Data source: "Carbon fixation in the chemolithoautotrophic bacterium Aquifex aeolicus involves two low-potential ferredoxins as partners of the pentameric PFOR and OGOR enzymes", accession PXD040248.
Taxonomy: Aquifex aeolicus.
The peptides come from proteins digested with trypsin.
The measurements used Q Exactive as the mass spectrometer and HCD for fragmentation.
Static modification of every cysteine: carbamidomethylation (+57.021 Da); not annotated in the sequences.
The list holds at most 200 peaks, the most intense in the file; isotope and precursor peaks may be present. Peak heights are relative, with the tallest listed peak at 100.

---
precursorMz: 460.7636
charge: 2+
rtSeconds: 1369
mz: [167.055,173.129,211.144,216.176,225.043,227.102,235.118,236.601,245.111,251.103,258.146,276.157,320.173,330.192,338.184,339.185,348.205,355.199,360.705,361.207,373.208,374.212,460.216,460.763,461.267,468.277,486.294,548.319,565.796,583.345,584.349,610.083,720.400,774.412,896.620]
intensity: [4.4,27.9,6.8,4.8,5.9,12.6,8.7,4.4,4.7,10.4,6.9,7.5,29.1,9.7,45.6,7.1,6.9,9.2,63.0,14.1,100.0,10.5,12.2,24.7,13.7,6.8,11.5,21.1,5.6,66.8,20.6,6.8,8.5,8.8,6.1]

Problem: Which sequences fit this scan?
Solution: SLHPLPEK
Certainty: high, 99%
Other contenders: none

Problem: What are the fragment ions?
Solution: [(173.129, "a2"), (211.144, "internal-PL"), (227.102, "internal-PE"), (235.118, "internal-HP"), (258.146, "y2-H2O"), (276.157, "y2"), (320.173, "b3-H2O"), (338.184, "b3"), (339.185, "b3 isotope"), (348.205, "internal-LHP"), (355.199, "y3-H2O"), (360.705, "y6 2+"), (361.207, "y6 2+ isotope"), (373.208, "y3"), (374.212, "y3 isotope"), (460.763, "precursor 2+"), (461.267, "precursor 2+ isotope"), (468.277, "y4-H2O"), (486.294, "y4"), (548.319, "b5"), (583.345, "y5"), (584.349, "y5 isotope"), (720.400, "y6"), (774.412, "b7")]

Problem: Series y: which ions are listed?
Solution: y2, y3, y4, y5 and y6.